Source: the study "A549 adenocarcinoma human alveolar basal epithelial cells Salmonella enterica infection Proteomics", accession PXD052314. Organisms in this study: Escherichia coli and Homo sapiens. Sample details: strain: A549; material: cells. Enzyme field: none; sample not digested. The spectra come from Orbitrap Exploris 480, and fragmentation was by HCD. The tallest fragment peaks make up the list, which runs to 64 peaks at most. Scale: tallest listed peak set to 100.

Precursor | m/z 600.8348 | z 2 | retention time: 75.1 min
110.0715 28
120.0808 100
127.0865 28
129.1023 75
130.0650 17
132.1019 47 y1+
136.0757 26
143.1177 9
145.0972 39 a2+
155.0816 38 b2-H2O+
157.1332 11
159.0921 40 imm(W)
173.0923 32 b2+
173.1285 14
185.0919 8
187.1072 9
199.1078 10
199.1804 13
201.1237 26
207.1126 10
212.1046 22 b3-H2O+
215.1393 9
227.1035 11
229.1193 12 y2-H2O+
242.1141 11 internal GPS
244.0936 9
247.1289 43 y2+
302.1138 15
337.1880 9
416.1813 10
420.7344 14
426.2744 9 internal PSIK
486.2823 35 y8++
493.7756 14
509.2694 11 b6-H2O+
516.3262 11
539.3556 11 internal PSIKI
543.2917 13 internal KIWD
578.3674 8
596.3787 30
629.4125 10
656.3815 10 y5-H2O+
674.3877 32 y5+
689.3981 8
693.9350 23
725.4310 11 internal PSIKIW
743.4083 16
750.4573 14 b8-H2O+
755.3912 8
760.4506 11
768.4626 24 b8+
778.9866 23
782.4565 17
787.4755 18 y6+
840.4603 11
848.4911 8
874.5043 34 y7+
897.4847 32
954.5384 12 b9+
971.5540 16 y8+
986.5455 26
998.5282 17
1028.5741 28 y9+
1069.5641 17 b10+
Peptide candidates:
* ATGPSIKIWDL	high
Modified residues: none
Calculated monoisotopic mass: 1199.6550 Da
Precursor error: +0.0 ppm
Explained intensity: 44%
Bond coverage: 8 of 10
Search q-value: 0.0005
From protein: Small ribosomal subunit protein RACK1 (RACK1, P63244)
Species: Homo sapiens
Measured neutral mass: 1199.655 Da
Residues the ladder does not order: A1-T2, K7-I8